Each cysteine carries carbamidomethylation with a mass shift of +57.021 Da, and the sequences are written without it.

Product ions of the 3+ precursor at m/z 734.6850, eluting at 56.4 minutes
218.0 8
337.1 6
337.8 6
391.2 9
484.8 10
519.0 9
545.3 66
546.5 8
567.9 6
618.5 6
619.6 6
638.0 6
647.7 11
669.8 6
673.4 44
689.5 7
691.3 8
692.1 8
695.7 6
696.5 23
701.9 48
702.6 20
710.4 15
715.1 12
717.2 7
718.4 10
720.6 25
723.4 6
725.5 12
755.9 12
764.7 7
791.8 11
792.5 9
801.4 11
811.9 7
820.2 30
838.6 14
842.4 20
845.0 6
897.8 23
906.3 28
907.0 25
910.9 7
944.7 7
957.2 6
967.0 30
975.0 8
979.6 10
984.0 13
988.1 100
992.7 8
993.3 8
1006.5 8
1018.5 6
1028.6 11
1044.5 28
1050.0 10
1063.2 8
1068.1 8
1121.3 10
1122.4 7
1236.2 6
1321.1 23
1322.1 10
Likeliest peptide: (carb)-ALYQTEAFTADFQQPTEAK (0.80)
Fragment annotation: y2 (218.0); y6²⁺ (337.1); b3 (391.2); b4 (519.0); y5 (545.3); y5 13C (546.5); y10²⁺ (567.9); y11²⁺ (618.5); y6 (673.4); y13-H2O²⁺ (718.4); y14²⁺ (791.8); y7 (801.4); b7 or b14-H2O²⁺ (820.2); y15²⁺ (842.4); y16²⁺ (906.3); b17-H2O²⁺ (984.0); y17²⁺ (988.1); b17²⁺ (993.3); b18²⁺ (1028.6); y18²⁺ (1044.5)

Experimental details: The biological source of the sample is Mus musculus. Sample conditions: run type: fraction series; material: testis; extract: phosphopeptides, SCX-IMAC enrichment; fraction: 2. The protease used was trypsin. Note that the data were acquired on LTQ Orbitrap with CID fragmentation. Fragments were measured at unit resolution, so match them within 0.5 m/z.